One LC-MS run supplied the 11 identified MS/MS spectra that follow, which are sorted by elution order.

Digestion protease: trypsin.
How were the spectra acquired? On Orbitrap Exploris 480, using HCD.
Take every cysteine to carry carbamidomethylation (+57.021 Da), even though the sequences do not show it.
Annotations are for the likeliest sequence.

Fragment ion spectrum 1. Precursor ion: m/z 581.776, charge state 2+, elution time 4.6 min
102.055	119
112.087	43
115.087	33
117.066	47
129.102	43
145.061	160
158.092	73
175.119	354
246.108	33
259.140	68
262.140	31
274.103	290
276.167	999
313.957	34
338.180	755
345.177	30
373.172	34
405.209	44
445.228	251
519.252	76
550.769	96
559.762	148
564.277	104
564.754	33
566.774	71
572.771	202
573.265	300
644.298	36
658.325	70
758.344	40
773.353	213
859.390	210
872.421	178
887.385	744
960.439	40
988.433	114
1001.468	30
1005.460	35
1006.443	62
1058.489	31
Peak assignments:
| m/z | ion |
|---|---|
| 175.119 | y1 +R |
| 276.167 | y2 +T |
| 405.209 | y3 +E |
| 519.252 | y4 +N |
| 338.180 | y5^2 +R |
| 445.228 | y7^2 +VD |
| 145.061 | b2 +SG |
| 274.103 | b3 +E |
| 373.172 | b4 +V |
| 644.298 | b6 +DR |
| 758.344 | b7 +N |
| 887.385 | b8 +E |
| 988.433 | b9 +T |
| 158.092 | y1-NH3 |
| 259.140 | y2-NH3 |
| 658.325 | y5-NH3 |
| 773.353 | y6-NH3 |
| 872.421 | y7-NH3 |
| 1001.468 | y8-NH3 |
| 1058.489 | y9-NH3 |
| 117.066 | a2 |
| 246.108 | a3 |
| 345.177 | a4 |
| 859.390 | a8 |
| 960.439 | a9 |
| 572.771 | precursor-H2O^2 |
| 573.265 | precursor-NH3^2 |
| 102.055 | imm E |
| 112.087 | imm R-NH3 |
Peptide call: SGEVDRNETR (0.99)
Chemical formula: C44H75N17O20
Monoisotopic mass: 1161.5374 Da
Share of listed intensity explained: 89%
Precursor neutral mass: 1161.537 Da

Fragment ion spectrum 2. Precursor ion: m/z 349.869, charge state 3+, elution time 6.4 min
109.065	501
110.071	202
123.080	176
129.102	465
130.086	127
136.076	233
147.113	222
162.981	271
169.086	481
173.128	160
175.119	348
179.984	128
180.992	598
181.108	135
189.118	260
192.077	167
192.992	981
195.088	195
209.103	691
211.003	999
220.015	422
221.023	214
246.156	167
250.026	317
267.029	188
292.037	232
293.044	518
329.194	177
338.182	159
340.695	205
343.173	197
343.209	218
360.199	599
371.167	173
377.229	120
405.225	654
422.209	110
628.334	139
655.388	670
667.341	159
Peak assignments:
| m/z | ion |
|---|---|
| 175.119 | y1 +R |
| 329.194 | y3 +PG |
| 628.334 | y6 +PTT |
| 136.076 | imm Y |
Peptide call: KYKPTTPGR (0.90)
Chemical formula: C47H78N14O13
Monoisotopic mass: 1046.5873 Da
Share of listed intensity explained: 7%
Precursor neutral mass: 1046.585 Da

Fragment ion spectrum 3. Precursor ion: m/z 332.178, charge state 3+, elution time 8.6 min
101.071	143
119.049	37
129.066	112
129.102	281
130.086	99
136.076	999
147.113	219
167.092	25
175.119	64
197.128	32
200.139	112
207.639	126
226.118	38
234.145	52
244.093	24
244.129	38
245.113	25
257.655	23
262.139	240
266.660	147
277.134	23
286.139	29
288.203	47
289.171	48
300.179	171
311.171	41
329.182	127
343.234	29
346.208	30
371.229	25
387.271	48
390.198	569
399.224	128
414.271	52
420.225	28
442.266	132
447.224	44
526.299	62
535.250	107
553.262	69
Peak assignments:
| m/z | ion |
|---|---|
| 147.113 | y1 +K |
| 262.139 | y2 +D |
| 167.092 | y3^2 +A |
| 390.198 | y4 +G |
| 553.262 | y5 +Y |
| 277.134 | y5^2 |
| 200.139 | b2 +AK |
| 329.182 | b3 +E |
| 442.266 | b4 +I |
| 129.102 | y1-H2O |
| 130.086 | y1-NH3 |
| 244.129 | y2-H2O |
| 245.113 | y2-NH3 |
| 535.250 | y5-H2O |
| 311.171 | b3-H2O |
| 414.271 | a4 |
| 101.071 | internal-GA-CO |
| 129.066 | internal-GA |
| 244.093 | internal-GAD |
| 371.229 | internal-KEI |
| 136.076 | imm Y |
Peptide call: AKEIYGADK (0.99)
Chemical formula: C44H71N11O15
Monoisotopic mass: 993.5131 Da
Share of listed intensity explained: 75%
Precursor neutral mass: 993.512 Da

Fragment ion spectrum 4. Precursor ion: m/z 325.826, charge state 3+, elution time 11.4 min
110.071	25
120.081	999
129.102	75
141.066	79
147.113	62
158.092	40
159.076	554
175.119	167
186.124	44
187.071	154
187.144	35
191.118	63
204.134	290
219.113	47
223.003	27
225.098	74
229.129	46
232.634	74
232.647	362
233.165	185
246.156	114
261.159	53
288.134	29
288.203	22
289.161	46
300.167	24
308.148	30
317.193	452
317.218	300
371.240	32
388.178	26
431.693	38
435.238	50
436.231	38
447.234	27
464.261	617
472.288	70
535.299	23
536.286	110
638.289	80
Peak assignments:
| m/z | ion |
|---|---|
| 175.119 | y1 +R |
| 289.161 | y3 +GG |
| 436.231 | y4 +F |
| 638.289 | y6 +SD |
| 388.178 | y7^2 +H |
| 431.693 | y8^2 +S |
| 288.134 | y8^3 |
| 158.092 | y1-NH3 |
| 110.071 | imm H |
| 120.081 | imm F |
Peptide call: ISHSDFGGR (0.99)
Chemical formula: C41H62N14O14
Monoisotopic mass: 974.4570 Da
Share of listed intensity explained: 27%
Precursor neutral mass: 974.456 Da

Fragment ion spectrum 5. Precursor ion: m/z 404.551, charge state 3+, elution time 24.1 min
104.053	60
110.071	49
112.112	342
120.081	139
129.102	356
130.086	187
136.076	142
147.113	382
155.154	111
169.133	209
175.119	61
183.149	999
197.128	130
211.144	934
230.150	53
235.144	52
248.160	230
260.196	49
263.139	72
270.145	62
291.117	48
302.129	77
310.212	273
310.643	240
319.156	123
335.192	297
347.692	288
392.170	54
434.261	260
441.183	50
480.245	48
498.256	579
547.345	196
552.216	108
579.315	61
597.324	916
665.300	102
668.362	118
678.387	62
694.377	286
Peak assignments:
| m/z | ion |
|---|---|
| 147.113 | y1 +K |
| 260.196 | y2 +I |
| 434.261 | y4 +SS |
| 547.345 | y5 +I |
| 552.216 | b5 |
| 665.300 | b6 +L |
| 129.102 | y1-H2O |
| 130.086 | y1-NH3 |
| 110.071 | imm H |
Peptide call: GDHNQLISSIK (0.99)
Chemical formula: C51H86N16O18
Monoisotopic mass: 1210.6306 Da
Share of listed intensity explained: 19%
Precursor neutral mass: 1210.631 Da

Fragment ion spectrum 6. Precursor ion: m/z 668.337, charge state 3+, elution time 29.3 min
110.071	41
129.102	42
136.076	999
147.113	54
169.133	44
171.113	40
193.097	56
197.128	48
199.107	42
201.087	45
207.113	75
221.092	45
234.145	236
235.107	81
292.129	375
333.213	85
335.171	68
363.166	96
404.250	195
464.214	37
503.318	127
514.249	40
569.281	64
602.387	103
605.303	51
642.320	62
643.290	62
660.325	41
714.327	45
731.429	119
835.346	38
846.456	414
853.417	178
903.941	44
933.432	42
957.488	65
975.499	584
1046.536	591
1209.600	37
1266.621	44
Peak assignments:
| m/z | ion |
|---|---|
| 642.320 | y6 |
| 1266.621 | y12 |
| 853.417 | y16^2 |
| 569.281 | y16^3 |
| 903.941 | y17^2 +T |
| 197.128 | b2 +VP |
| 169.133 | a2 |
| 110.071 | imm H |
| 136.076 | imm Y |
Peptide call: VPTPVNEPVHGYAPGSPER (0.90)
Chemical formula: C89H135N25O28
Monoisotopic mass: 2001.9908 Da
Share of listed intensity explained: 28%
Precursor neutral mass: 2001.989 Da
Another precursor seems to contribute: AGYAEDEVVAVSK, charge 2, m/z 669.33; its peaks: y1 147.113, y2 234.145, b3 292.129, y3 333.213, b4 363.166, y4 404.250, y5 503.318, y6 602.387, y7 731.429, b8 835.346, y8 846.456, y9 975.499, y10 1046.536, y11 1209.600

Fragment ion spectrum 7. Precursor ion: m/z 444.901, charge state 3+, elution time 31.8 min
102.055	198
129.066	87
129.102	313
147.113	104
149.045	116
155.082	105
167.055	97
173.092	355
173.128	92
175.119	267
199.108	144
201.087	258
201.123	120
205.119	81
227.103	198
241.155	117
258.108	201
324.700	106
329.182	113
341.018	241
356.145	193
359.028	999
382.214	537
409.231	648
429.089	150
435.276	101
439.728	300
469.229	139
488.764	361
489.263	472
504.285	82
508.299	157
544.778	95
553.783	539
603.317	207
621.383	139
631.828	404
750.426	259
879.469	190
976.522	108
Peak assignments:
| m/z | ion |
|---|---|
| 175.119 | y1 +R |
| 409.231 | y3 +PH |
| 205.119 | y3^2 |
| 508.299 | y4 +V |
| 621.383 | y5 +L |
| 750.426 | y6 +E |
| 879.469 | y7 +E |
| 976.522 | y8 +P |
| 488.764 | y8^2 |
| 201.087 | b2 +AE |
| 258.108 | b3 +G |
| 173.092 | a2 |
| 356.145 | internal-PEE |
| 469.229 | internal-PEEL |
| 102.055 | imm E |
Peptide call: AEGVPEELVPHR (0.99)
Chemical formula: C58H93N17O19
Monoisotopic mass: 1331.6834 Da
Share of listed intensity explained: 38%
Precursor neutral mass: 1331.681 Da

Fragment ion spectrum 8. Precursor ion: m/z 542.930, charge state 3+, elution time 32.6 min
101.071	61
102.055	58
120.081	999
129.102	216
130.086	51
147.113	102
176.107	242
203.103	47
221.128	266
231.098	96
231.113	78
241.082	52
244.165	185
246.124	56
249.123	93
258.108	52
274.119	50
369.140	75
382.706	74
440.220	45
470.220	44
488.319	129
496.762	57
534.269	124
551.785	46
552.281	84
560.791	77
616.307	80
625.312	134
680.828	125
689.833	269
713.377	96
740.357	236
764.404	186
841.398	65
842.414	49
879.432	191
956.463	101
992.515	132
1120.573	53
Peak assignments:
| m/z | ion |
|---|---|
| 147.113 | y1 +K |
| 764.404 | y6 |
| 382.706 | y6^2 |
| 879.432 | y7 +D |
| 440.220 | y7^2 |
| 992.515 | y8 +L |
| 496.762 | y8^2 |
| 1120.573 | y9 +Q |
| 560.791 | y9^2 |
| 625.312 | y10^2 +E |
| 689.833 | y11^2 +E |
| 740.357 | y12^2 +T |
| 249.123 | b2 +FT |
| 129.102 | y1-H2O |
| 130.086 | y1-NH3 |
| 551.785 | y9-H2O^2 |
| 552.281 | y9-NH3^2 |
| 616.307 | y10-H2O^2 |
| 680.828 | y11-H2O^2 |
| 231.113 | b2-H2O |
| 221.128 | a2 |
| 203.103 | internal-TE-CO |
| 231.098 | internal-TE |
| 258.108 | internal-EQ |
| 101.071 | imm Q |
| 102.055 | imm E |
| 120.081 | imm F |
Peptide call: FTEEQLDGFRQEK (0.99)
Chemical formula: C71H107N19O25
Monoisotopic mass: 1625.7686 Da
Share of listed intensity explained: 76%
Precursor neutral mass: 1625.768 Da

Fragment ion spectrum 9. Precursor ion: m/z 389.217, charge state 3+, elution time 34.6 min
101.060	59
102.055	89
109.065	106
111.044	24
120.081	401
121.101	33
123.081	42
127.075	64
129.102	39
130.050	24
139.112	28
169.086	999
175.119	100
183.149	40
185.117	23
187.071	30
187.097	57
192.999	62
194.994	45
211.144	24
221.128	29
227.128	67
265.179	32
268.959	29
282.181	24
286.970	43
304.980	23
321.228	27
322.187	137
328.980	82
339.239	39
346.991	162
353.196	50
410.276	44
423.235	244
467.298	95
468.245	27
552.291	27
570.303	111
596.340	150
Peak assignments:
| m/z | ion |
|---|---|
| 175.119 | y1 +R |
| 322.187 | y2 +F |
| 423.235 | y3 +T |
| 570.303 | y4 +F |
| 339.239 | b3 +KPL |
| 410.276 | b4 +A |
| 467.298 | b5 +G |
| 596.340 | b6 +E |
| 552.291 | y4-H2O |
| 321.228 | b3-H2O |
| 282.181 | internal-PLA |
| 468.245 | internal-PLAGE |
| 102.055 | imm E |
| 120.081 | imm F |
Peptide call: KPLAGEFTFR (0.99)
Chemical formula: C55H84N14O14
Monoisotopic mass: 1164.6291 Da
Share of listed intensity explained: 41%
Precursor neutral mass: 1164.629 Da

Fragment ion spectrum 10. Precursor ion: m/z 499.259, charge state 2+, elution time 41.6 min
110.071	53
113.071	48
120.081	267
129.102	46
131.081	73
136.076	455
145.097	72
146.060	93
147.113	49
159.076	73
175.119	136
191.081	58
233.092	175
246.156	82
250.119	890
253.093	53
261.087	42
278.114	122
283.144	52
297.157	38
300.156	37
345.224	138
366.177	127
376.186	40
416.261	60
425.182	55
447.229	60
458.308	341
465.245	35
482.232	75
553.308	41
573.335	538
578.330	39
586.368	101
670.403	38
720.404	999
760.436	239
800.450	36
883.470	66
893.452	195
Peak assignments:
| m/z | ion |
|---|---|
| 175.119 | y1 +R |
| 246.156 | y2 +A |
| 345.224 | y3 +V |
| 458.308 | y4 +L |
| 573.335 | y5 +D |
| 720.404 | y6 +F |
| 883.470 | y7 +Y |
| 278.114 | b2 +NY |
| 425.182 | b3 +F |
| 261.087 | b2-NH3 |
| 250.119 | a2 |
| 376.186 | internal-FDL |
| 120.081 | imm F |
| 136.076 | imm Y |
Peptide call: NYFDLVAR (0.99)
Chemical formula: C46H68N12O13
Monoisotopic mass: 996.5029 Da
Share of listed intensity explained: 68%
Precursor neutral mass: 996.503 Da

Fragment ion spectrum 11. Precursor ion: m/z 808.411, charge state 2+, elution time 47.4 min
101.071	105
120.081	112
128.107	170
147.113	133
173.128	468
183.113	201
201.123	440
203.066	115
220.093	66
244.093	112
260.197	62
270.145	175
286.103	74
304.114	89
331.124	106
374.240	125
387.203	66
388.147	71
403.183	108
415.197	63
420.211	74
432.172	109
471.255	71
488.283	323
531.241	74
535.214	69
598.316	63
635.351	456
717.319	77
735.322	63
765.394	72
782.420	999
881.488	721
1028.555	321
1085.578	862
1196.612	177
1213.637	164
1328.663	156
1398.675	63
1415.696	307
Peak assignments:
| m/z | ion |
|---|---|
| 147.113 | y1 +K |
| 260.197 | y2 +L |
| 374.240 | y3 +N |
| 488.283 | y4 +N |
| 635.351 | y5 +F |
| 782.420 | y6 +F |
| 881.488 | y7 +V |
| 1028.555 | y8 +F |
| 1085.578 | y9 +G |
| 1213.637 | y10 +Q |
| 1328.663 | y11 +D |
| 1415.696 | y12 +S |
| 201.123 | b2 +VT |
| 403.183 | b4 +SD |
| 531.241 | b5 +Q |
| 471.255 | y4-NH3 |
| 765.394 | y6-NH3 |
| 1196.612 | y10-NH3 |
| 1398.675 | y12-NH3 |
| 183.113 | b2-H2O |
| 270.145 | b3-H2O |
| 717.319 | b7-H2O |
| 173.128 | a2 |
| 203.066 | internal-SD |
| 244.093 | internal-DQ |
| 286.103 | internal-TSD-H2O |
| 304.114 | internal-TSD |
| 331.124 | internal-SDQ |
| 388.147 | internal-SDQG |
| 432.172 | internal-TSDQ |
| 101.071 | imm Q |
| 120.081 | imm F |
Peptide call: VTSDQGFVFFNNLK (0.99)
Chemical formula: C75H110N18O22
Monoisotopic mass: 1614.8042 Da
Share of listed intensity explained: 92%
Precursor neutral mass: 1614.807 Da